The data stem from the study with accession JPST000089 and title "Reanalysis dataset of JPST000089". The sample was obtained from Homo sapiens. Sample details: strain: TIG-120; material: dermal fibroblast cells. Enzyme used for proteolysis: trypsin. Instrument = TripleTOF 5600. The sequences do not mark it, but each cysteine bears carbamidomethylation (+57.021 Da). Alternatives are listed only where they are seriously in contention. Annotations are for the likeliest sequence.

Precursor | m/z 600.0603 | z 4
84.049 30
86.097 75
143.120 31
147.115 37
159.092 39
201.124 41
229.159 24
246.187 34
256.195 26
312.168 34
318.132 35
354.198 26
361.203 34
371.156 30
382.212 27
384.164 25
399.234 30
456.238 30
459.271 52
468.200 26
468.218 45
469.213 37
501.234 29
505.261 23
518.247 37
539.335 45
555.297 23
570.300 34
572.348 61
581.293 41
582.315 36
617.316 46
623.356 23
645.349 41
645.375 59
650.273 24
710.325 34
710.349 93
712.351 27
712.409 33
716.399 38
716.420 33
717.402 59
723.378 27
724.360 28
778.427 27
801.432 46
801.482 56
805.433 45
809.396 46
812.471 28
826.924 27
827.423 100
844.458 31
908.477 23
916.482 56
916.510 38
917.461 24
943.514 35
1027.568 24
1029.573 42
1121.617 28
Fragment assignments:
mz,ion
147.115,y1 +K
361.203,y3 +DV
645.349,y6 +GQV
716.399,y7 +A
844.458,y8 +Q
943.514,y9 +V
826.924,y16++
318.132,b3 +TTD
518.247,b5 +LS
617.316,b6 +V
229.159,y2-NH3
827.423,y8-NH3
371.156,int PSAD
581.293,int PPSADL
86.097,imm L/I
Best hit: TTDLSVQPPSADLEVQAGQVDVK
Estimated probability: 90%
Calculated mass: 2396.2071 Da; Explained intensity: 27%; Bond coverage: 10 of 22; Source protein: Protein AHNAK2 (AHNAK2, Q8IVF2); Species: Homo sapiens; Neutral mass: 2396.212 Da; Stretches of unproven order: T1-D3, L4-S5, P8-E14, G18-V20, D21-V22